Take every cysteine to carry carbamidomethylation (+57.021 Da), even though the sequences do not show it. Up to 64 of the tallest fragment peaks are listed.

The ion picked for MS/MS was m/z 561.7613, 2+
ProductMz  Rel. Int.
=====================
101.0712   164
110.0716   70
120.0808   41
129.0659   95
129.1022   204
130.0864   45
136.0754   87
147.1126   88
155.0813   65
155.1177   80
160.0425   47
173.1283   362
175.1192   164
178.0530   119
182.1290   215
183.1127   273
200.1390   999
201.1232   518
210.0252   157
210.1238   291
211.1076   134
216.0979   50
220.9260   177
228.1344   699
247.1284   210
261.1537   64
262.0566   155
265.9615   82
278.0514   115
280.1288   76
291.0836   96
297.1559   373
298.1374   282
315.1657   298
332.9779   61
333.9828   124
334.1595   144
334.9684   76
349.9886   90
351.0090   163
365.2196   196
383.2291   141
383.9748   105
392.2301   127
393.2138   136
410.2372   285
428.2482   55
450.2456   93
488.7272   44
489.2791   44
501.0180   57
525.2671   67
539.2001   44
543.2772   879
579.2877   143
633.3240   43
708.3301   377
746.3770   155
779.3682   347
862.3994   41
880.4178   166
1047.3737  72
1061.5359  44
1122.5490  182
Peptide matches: {"GANTAEEFQR": "90%"}
Modifications: none
Molecular formula: C46H71N15O18
Precursor mass error: -1.9 ppm
Marked peaks:
y1	175.1192
y3	450.2456
y4	579.2877
y5	708.3301
y6	779.3682
y7	880.4178
b2	129.0659
y7-H2O	862.3994
y8-H2O++	488.7272
a2	101.0712
imm(F)	120.0808

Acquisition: The digestion used trypsin. Note that fragments of known charge are reported as if singly charged.